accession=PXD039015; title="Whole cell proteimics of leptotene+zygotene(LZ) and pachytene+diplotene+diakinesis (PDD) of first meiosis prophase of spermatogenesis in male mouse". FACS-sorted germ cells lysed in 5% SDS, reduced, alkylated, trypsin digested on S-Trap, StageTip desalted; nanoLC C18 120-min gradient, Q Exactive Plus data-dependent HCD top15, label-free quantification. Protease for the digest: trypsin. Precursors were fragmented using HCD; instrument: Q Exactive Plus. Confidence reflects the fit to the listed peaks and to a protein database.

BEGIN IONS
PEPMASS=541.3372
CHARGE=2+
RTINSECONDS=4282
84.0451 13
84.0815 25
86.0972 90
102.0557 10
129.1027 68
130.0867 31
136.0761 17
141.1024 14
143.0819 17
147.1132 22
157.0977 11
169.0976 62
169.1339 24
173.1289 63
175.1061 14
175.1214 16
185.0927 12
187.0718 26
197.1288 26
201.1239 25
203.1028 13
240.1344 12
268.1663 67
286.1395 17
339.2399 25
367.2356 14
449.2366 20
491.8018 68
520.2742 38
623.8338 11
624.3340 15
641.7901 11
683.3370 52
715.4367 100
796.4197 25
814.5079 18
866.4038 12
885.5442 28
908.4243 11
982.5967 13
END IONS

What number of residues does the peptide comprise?
The peptide is 10 residues long.

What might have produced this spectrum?
VPAVPETLKK, 99%

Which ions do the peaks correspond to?
147.1132 = y1; 715.4367 = y6; 814.5079 = y7; 885.5442 = y8; 982.5967 = y9; 491.8018 = y9^2; 197.1288 = b2; 268.1663 = b3; 367.2356 = b4; 129.1027 = y1-18; 130.0867 = y1-17; 169.1339 = a2; 339.2399 = a4; 141.1024 = int(PA-28); 169.0976 = int(PA); 84.0451 = E-18 immonium; 84.0815 = K-17 immonium; 86.0972 = L/I immonium; 102.0557 = E immonium

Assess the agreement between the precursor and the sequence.
The calculated m/z is 541.3344, so the error is +5.1 ppm.

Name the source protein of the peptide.
Large ribosomal subunit protein uL30 (Rpl7, P14148), residues 33 to 42.

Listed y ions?
y1, y6, y7, y8 and y9.

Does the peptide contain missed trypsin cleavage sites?
1 altogether: after K9.